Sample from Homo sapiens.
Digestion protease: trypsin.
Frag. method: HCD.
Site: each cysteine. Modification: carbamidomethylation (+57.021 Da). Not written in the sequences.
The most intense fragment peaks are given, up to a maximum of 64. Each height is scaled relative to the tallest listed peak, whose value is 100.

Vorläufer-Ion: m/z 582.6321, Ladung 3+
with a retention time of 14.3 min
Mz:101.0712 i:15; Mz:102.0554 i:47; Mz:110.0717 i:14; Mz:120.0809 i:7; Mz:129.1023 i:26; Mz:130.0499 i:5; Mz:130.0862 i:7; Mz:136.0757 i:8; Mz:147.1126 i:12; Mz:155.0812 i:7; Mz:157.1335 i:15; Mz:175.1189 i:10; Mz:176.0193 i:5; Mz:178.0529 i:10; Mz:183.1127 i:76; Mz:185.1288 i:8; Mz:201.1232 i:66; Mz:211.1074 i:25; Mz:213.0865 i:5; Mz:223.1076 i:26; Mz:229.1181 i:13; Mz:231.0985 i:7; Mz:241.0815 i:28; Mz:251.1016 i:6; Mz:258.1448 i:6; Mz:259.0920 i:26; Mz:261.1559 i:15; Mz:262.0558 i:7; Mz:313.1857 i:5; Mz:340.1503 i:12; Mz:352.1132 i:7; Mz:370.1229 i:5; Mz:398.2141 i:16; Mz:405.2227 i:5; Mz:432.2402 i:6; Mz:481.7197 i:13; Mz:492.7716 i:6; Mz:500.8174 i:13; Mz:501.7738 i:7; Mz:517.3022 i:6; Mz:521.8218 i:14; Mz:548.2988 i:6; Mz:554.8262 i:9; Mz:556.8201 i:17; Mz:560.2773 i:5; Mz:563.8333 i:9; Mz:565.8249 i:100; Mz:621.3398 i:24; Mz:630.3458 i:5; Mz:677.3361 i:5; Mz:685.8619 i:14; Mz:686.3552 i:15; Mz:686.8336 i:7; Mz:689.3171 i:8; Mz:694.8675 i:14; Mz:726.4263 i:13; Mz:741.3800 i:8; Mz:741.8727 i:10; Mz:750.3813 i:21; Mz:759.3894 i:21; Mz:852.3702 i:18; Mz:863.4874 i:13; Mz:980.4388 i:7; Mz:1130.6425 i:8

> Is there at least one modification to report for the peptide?
No, there is none to report.

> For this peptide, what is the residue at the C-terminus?
Residue: lysine (K).

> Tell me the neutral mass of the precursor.
1744.874 Da, the result of (m/z minus 1.00728) times 3.

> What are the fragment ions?
565.8249 (y10++), 201.1232 (a2), 102.0554 (a1), 241.0815 (int(EE-H2O)), 129.1023 (y1-H2O), 259.0920 (int(EE)), 211.1074 (b2-H2O), 621.3398 (y11-H2O++), 759.3894 (y13++), 750.3813 (y13-H2O++), 556.8201 (y10-H2O++), 398.2141 (y3), 686.3552 (y12-NH3++), 261.1559 (y2), 110.0717 (imm H), 694.8675 (y12++), 685.8619 (y12-H2O++), 863.4874 (y7), 229.1181 (b2), 726.4263 (y6), 147.1126 (y1), 340.1503 (b3-H2O), 1130.6425 (y10), 130.0862 (y1-NH3), 155.0812 (int(PG)), 231.0985 (int(EE-CO)), 517.3022 (y9++), 630.3458 (y11++), 405.2227 (int(PGIH))

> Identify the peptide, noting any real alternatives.
EVEEEPGIHSLKHNK [99%]
Likely also present: ALQYEQEQR (2+), giving 175.1189 (y1), 185.1288 (b2), 313.1857 (b3), 560.2773 (y4), 689.3171 (y5), 980.4388 (y7)